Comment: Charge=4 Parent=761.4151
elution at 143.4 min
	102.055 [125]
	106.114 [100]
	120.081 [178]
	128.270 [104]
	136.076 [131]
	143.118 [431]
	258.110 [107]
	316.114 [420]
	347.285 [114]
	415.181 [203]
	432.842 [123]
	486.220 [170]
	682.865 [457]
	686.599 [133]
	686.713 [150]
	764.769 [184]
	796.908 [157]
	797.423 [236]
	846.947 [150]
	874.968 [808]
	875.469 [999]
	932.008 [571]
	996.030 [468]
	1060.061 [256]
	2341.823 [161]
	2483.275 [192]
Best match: AVDEAVILLQEIGVLDQREYLTTLGQR (confidence 90%)
Modifications: none; Formula: C134H224N36O44; Theoretical neutral mass: 3041.6397 Da; Share of listed intensity explained: 64%; Bonds covered: 6 of 26; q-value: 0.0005; Organism: Mus musculus; Measured neutral mass: 3041.631 Da; Order taken from the database: A1-E4, V6-L9, E11-I12, G13-D16, Q17-R27
What each peak is: imm E at 102.055; imm Y at 136.076; a2+ at 143.118; QE internal at 258.110; DEA internal at 316.114; b4+ at 415.181; b5+ at 486.220; y11++ at 682.865; y15++ at 874.968; y15++ M+1 at 875.469; y17++ at 996.030; y18++ at 1060.061

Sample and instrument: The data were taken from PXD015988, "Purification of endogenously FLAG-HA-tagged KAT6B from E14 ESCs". This sample is of Mus musculus origin. Recorded for this sample: strain: E14 embryonic stem cells; material: nuclear extract; genotype: endogenous N-terminal FLAG-HA-tagged Kat6b; treatment: FLAG affinity purification, bait KAT6B; extract: anti-FLAG pull-down eluate, in-gel trypsin digest. Digestion was done with trypsin. Fragmentation: HCD; instrument: Orbitrap Fusion Lumos.